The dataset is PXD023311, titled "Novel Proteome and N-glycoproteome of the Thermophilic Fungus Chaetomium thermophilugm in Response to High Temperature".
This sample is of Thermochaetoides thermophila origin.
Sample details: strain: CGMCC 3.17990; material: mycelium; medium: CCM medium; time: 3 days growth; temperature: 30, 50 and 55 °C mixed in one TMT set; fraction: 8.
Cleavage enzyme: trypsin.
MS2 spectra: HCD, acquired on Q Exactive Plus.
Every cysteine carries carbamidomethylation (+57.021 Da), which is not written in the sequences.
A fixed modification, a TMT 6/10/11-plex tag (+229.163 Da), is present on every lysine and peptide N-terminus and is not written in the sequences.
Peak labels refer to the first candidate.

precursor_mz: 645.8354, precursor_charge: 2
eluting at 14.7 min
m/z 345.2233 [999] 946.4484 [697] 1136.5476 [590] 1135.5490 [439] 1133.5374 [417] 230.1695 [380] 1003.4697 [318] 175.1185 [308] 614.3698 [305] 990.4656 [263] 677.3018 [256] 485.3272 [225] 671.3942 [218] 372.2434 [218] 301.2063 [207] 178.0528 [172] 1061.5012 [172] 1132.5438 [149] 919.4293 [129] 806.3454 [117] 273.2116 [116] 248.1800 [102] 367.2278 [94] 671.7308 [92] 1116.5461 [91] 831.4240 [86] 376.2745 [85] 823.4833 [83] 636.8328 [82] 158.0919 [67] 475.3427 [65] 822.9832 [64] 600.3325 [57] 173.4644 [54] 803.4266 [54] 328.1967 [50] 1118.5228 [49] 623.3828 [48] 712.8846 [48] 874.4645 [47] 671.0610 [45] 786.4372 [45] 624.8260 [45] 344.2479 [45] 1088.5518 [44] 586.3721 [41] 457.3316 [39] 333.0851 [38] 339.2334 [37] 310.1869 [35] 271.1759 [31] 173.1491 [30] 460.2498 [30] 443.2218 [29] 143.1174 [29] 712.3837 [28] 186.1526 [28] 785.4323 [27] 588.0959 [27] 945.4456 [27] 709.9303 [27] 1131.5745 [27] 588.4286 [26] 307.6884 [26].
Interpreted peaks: 158.0919: y1-NH3 | 175.1185: y1 | 230.1695: intact tag | 271.1759: y2-NH3 | 273.2116: a1 | 301.2063: b1 | 328.1967: y3-NH3 | 333.0851: internal GCD | 344.2479: a2 | 345.2233: y3 | 372.2434: b2 | 443.2218: y4-NH3 | 457.3316: a3 | 460.2498: y4 | 485.3272: b3 | 586.3721: a4 | 614.3698: b4 | 636.8328: prec-H2O++ | 671.3942: b5 | 677.3018: y6 | 803.4266: a6 | 806.3454: y7 | 831.4240: b6 | 919.4293: y8 | 946.4484: b7 | 990.4656: y9 | 1003.4697: b8 | 1088.5518: a9 | 1116.5461: b9
Peptide call: AALEGCDGIR, confident, 99%
Elemental formula: C50[13C]4H92N15[15N]O18S; Precursor mass error: -3.0 ppm; Matched intensity: 62%; Bond coverage: 9 of 9; Protein: U1 small nuclear ribonucleoprotein 70 kDa-like protein (CTHT_0025670, G0S615); Taxon: Chaetomium thermophilum; Order taken from the database: none